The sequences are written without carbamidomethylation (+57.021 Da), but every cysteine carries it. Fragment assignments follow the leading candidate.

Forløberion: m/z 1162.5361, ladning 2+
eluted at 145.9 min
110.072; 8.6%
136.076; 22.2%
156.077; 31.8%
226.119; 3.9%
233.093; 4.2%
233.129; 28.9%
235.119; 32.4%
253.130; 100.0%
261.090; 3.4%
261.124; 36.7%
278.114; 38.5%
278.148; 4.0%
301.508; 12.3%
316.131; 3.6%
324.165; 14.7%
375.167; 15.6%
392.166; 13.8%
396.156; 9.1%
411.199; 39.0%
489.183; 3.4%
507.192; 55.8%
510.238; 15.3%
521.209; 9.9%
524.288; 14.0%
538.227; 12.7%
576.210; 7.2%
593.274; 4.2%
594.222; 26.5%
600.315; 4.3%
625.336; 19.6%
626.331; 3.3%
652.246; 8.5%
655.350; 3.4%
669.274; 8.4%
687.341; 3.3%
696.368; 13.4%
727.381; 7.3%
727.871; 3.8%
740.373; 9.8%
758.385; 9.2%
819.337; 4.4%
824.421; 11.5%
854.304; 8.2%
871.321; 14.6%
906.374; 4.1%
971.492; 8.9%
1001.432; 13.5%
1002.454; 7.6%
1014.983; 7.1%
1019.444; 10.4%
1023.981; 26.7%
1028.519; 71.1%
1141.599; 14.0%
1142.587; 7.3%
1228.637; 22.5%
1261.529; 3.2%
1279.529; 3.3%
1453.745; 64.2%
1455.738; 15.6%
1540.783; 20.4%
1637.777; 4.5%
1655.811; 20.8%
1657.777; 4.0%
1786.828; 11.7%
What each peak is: imm. H (110.072); imm. Y (136.076); y1 (156.077); int. PQ (226.119); int. PY-CO (233.129); y2-H2O (235.119); y2 (253.130); b2-NH3 (261.090); int. PY (261.124); b2 (278.114); y3 (324.165); b3 (375.167); int. PYM (392.166); y4 (411.199); int. PYMD (507.192); a4 (510.238); b4-NH3 (521.209); y5 (524.288); b4 (538.227); int. PYMDS (594.222); y6 (625.336); b5-NH3 (652.246); b5 (669.274); y7 (696.368); y14 2+ (727.381); y8 (824.421); b7-NH3 (854.304); b7 (871.321); y9 (971.492); y19-H2O 2+ (1014.983); y19 2+ (1023.981); y10 (1028.519); y11 (1141.599); y12 (1228.637); b11-NH3 (1279.529); y14 (1453.745); y15 (1540.783); y16-H2O (1637.777); y16 (1655.811); y17 (1786.828)
Proposed peptide: YNPYMDSPQSIGFQATISAPH
Confidence: very high, 99%
Alternative assignments: none found
Modified residues: none; Theoretical neutral mass: 2323.0579 Da; Precursor error: -0.1 ppm; Organism: Gallus gallus; Precursor neutral mass: 2323.058 Da; Specificity: one end was not made by the enzyme

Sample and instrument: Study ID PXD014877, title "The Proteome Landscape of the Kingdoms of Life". Experimental condition: organism: Gallus gallus; fraction: high-pH fraction 7. Cleaved with trypsin. Instrument used: Q Exactive. Fragmentation used: HCD.